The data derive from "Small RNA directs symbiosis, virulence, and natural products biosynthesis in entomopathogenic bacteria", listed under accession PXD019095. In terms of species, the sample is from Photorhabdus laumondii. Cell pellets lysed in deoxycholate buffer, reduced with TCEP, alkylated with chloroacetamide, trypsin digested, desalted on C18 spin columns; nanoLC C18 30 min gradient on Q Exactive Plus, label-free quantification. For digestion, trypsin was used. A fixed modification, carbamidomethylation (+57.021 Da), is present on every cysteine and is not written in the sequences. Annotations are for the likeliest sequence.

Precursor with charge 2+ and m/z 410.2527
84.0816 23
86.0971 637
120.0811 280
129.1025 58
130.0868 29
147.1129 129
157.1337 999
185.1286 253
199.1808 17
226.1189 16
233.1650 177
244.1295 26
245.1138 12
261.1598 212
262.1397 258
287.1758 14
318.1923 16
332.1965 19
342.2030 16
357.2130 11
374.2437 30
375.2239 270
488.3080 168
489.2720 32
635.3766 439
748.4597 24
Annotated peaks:
ion	m/z
y1 +K	147.11
y2 +D	262.14
y3 +L	375.22
y4 +L	488.31
y5 +F	635.38
y5++	318.19
y6 +L	748.46
b2 +AL	185.13
b3 +F	332.20
y1-H2O	129.10
y1-NH3	130.09
y2-H2O	244.13
y2-NH3	245.11
y3-H2O	357.21
a2	157.13
internal LF-CO	233.17
internal LF	261.16
internal LLD	342.20
internal LFL	374.24
internal FLLD	489.27
immonium K-NH3	84.08
immonium L/I	86.10
immonium F	120.08
Sequence: ALFLLDK
Conf.: confident, 98%
Alternative assignments: -
Mass error: +0.8 ppm
Share of listed intensity explained: 99%
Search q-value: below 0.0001
Measured neutral mass: 818.491 Da
Order taken from the database: none